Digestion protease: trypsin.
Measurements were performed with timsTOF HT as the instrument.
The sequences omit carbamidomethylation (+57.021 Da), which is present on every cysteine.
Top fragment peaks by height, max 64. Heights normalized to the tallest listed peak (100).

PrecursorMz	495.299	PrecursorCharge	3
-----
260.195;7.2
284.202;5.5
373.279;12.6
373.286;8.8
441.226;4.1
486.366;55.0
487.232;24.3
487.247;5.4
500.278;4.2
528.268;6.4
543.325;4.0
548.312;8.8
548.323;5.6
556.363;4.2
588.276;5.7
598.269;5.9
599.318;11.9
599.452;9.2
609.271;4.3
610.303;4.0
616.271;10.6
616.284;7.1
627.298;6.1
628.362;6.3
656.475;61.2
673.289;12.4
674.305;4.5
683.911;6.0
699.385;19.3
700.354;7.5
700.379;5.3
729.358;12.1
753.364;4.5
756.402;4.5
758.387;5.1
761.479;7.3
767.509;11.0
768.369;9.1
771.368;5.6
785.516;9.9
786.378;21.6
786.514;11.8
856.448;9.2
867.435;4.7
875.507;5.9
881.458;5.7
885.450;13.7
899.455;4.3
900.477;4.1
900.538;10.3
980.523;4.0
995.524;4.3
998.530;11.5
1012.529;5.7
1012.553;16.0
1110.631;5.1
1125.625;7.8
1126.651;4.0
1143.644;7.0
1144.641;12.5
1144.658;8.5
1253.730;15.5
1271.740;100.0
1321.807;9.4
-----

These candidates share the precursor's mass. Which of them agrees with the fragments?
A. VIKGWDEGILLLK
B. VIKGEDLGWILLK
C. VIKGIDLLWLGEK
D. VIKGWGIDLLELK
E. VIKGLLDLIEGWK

Answer: A
Matched b and y ion counts: 12 for A, 6 for B, 2 for C, 5 for D and 2 for E.

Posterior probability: 99%
Marked peaks: {"260.195": "y2 +LK", "373.279": "y3 +L", "486.366": "y4 +L", "599.452": "y5 +I", "656.475": "y6 +G", "785.516": "y7 +E", "900.538": "y8 +D", "1143.644": "y10 +GW", "1271.740": "y11 +K", "699.385": "b6", "885.450": "b8 +EG", "998.530": "b9 +I", "767.509": "y7-H2O", "1125.625": "y10-H2O", "1253.730": "y11-H2O", "683.911": "y12-H2O²⁺", "867.435": "b8-H2O", "980.523": "b9-H2O", "487.232": "int(KGWD)"}